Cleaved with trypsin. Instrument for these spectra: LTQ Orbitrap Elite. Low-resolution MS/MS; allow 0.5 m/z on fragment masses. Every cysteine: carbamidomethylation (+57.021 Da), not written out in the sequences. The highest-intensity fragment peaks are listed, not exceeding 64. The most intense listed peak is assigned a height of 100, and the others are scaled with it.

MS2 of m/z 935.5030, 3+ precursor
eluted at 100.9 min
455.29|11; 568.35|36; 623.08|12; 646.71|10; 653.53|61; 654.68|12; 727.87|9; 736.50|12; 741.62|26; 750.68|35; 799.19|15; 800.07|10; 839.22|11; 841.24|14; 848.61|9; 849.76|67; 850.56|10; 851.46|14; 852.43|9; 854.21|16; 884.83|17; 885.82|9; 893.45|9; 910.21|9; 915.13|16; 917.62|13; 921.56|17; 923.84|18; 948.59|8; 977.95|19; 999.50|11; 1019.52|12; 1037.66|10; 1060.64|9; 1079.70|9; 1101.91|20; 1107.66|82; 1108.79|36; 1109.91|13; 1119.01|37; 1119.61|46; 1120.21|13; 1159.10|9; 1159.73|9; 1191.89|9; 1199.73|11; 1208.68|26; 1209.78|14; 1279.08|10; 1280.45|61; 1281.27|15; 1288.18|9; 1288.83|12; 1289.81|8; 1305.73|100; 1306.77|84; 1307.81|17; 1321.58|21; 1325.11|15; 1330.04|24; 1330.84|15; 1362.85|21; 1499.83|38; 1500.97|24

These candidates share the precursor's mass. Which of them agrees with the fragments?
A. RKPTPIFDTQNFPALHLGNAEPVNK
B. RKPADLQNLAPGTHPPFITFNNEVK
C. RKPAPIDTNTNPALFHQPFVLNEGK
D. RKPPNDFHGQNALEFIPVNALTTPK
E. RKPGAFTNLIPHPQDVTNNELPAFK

B; RKPADLQNLAPGTHPPFITFNNEVK.

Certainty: 0.99
Peaks accounted for: y7 (851.46), y10 (1208.68), y11 (1305.73), y11 2+ (653.53), y15 2+ (849.76), y20 2+ (1119.01), b5 (568.35), b10 (1107.66), b13 (1362.85), b13 3+ (455.29), b14 (1499.83), b14 2+ (750.68), b15 2+ (799.19), b20 2+ (1101.91), b23 2+ (1280.45), b24 2+ (1330.04), b14-H2O 2+ (741.62), a10 (1079.70), y7 isotope (852.43), b10 isotope (1108.79), y10 isotope (1209.78), y11 isotope (1306.77), b14 isotope (1500.97)